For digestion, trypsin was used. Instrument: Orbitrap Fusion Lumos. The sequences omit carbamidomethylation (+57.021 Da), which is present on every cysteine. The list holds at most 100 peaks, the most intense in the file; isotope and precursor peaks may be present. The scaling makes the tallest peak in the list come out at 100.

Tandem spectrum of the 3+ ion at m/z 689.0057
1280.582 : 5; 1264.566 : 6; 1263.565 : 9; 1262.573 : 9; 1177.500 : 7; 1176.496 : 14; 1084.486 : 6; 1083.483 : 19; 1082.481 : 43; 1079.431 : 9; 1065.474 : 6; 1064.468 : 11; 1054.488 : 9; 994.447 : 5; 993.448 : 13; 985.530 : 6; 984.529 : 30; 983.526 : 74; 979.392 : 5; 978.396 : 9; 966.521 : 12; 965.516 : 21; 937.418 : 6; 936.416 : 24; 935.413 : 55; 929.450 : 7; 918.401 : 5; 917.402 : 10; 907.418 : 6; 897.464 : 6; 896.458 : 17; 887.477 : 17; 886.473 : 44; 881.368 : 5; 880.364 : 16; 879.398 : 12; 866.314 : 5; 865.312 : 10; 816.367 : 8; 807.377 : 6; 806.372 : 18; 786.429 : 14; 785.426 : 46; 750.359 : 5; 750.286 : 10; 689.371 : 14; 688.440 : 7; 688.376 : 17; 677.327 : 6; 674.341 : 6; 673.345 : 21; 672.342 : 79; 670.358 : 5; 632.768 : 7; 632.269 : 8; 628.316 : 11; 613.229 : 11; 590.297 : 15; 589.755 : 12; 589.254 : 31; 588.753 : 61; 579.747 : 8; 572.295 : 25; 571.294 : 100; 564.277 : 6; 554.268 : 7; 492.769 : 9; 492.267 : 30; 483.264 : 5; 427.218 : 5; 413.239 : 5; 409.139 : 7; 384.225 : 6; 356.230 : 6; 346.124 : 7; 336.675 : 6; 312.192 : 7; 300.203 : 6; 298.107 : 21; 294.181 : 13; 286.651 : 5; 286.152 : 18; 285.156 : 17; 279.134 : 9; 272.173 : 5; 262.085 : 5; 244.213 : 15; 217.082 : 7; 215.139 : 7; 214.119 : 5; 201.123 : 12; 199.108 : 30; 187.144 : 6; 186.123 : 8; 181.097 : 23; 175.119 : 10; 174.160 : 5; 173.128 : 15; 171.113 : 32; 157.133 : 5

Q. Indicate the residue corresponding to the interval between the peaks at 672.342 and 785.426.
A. The gap comes to 113.084. The residue that fits is leucine or isoleucine (L/I), residue mass 113.084.

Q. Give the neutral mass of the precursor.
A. By the relation M = (m/z − 1.00728) × 3, M is 2063.995 Da.

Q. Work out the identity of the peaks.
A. y1+ +R = 175.119, y5+ = 571.294, y5++ = 286.152, y6+ +T = 672.342, y6++ = 336.675, y7+ +I = 785.426, y8+ +T = 886.473, y9+ +P = 983.526, y9++ = 492.267, b5+ = 590.297, b6+ +S = 677.327, b7+ +E = 806.372, b8+ +E = 935.413, b9+ +F = 1082.481, b11+ +PT = 1280.582, y5-NH3+ = 554.268, y9-H2O+ = 965.516, y9-H2O++ = 483.264, b8-H2O+ = 917.402, b9-H2O+ = 1064.468, b11-H2O+ = 1262.573, b11-NH3+ = 1263.565, a8+ = 907.418, a9+ = 1054.488, int TV-CO = 173.128, int PT-H2O = 181.097, int TI-CO = 187.144, int PT = 199.108, int TV = 201.123, int TI = 215.139, int SE = 217.082, int TC = 262.085, int PTI-H2O = 294.181, int PTI = 312.192, int SEE = 346.124, int PTIT = 413.239, y5++ isotope = 286.651, y9++ isotope = 492.769, y5+ isotope = 572.295, y6+ isotope = 673.345, y7+ isotope = 786.429, b7+ isotope = 807.377, y8+ isotope = 887.477, b8-H2O+ isotope = 918.401, b8+ isotope = 936.416, b8+ 2nd isotope = 937.418, y9-H2O+ isotope = 966.521, y9+ isotope = 984.529, y9+ 2nd isotope = 985.530, b9-H2O+ isotope = 1065.474, b9+ isotope = 1083.483, b9+ 2nd isotope = 1084.486, b11-NH3+ isotope = 1264.566

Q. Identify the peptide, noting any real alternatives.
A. KTCTVSEEFPTITPNQGR [very strong]
Another precursor seems to contribute: GINVISM[Oxidation]DCVPR (2+), giving b2+ = 171.113, y2+ = 272.173, b3+ = 285.156, b4+ = 384.225, y7+ = 880.364, y8+ = 993.448